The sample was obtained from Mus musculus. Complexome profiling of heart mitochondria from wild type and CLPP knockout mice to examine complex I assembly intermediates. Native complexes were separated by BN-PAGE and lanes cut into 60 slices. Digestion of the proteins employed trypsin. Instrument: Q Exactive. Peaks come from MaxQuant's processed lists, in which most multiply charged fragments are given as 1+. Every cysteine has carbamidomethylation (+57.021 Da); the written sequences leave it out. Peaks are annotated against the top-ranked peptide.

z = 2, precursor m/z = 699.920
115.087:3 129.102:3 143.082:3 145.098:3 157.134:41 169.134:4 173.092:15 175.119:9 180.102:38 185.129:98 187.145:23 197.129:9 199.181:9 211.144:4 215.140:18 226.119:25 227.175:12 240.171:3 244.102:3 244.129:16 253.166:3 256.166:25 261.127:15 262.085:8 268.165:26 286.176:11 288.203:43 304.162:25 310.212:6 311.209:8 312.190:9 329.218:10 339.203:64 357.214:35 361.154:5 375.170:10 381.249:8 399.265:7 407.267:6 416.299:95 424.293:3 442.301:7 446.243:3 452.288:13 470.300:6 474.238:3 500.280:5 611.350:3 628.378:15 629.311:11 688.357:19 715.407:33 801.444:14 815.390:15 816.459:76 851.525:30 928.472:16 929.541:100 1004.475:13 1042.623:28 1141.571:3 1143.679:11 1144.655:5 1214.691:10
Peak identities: y3 (416.30); y5 (628.38); y6 (715.41); y7 (816.46); y8 (929.54); y9 (1042.62); y10 (1143.68); b2 (185.13); b3 (256.17); b4 (357.21); b5 (470.30); y1-H2O (129.10); y5-NH3 (611.35); b4-H2O (339.20); b5-H2O (452.29); a2 (157.13); a4 (329.22); a5 (442.30); int AA-CO (115.09); int AA (143.08); int AT-CO (145.10); int AT (173.09); int TI-CO (187.15); int TI-H2O (197.13); int IL-CO (199.18); int TI (215.14); int AAT-H2O (226.12); int IL (227.18); int AAT (244.13); int ATI-H2O (268.17); int ATI (286.18)
Putative peptide: IAATILTSPDLRK (0.99)
Modifications: none | Molecular formula: C62H111N17O19 | Theoretical neutral mass: 1397.8242 Da | Intensity explained: 70% | Cleavages seen: 8 of 12 | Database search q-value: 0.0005 | Taxon: Mus musculus | Precursor neutral mass: 1397.825 Da